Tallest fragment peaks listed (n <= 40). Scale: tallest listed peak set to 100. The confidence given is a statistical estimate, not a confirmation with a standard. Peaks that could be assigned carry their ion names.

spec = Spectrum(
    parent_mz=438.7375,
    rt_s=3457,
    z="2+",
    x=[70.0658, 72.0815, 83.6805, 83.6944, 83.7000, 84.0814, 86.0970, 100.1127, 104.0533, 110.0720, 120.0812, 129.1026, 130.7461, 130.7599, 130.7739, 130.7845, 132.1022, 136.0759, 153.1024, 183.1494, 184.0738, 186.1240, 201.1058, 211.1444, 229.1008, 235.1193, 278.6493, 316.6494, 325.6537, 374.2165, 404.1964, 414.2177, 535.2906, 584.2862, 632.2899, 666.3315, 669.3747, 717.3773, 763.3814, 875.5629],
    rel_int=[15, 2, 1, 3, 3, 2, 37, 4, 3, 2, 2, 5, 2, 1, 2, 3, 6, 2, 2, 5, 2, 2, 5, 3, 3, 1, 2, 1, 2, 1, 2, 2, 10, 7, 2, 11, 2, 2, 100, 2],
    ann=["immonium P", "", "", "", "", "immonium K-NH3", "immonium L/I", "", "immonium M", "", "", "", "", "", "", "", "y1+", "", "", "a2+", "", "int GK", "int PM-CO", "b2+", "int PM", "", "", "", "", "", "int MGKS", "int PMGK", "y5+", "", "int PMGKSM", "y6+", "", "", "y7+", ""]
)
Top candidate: IPMGKSML
Reliability: near certain
Modified residues: none | Formula: C38H69N9O10S2 | Monoisotopic mass: 875.4609 Da | Precursor error: -0.5 ppm | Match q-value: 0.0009 | From protein: Insulin-like growth factor 2 (IGF2, P01344) | Measured neutral mass: 875.460 Da | Stretches of unproven order: G4-M7

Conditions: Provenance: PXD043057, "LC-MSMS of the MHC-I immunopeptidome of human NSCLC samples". The sample analysed here came from Homo sapiens. The sample: material: lung tumor tissue; clinical group: non-small cell lung carcinoma; extract: MHC class I immunoprecipitation (W6/32), eluted peptides. Enzyme: none (no digestion step). Instrument | orbitrap.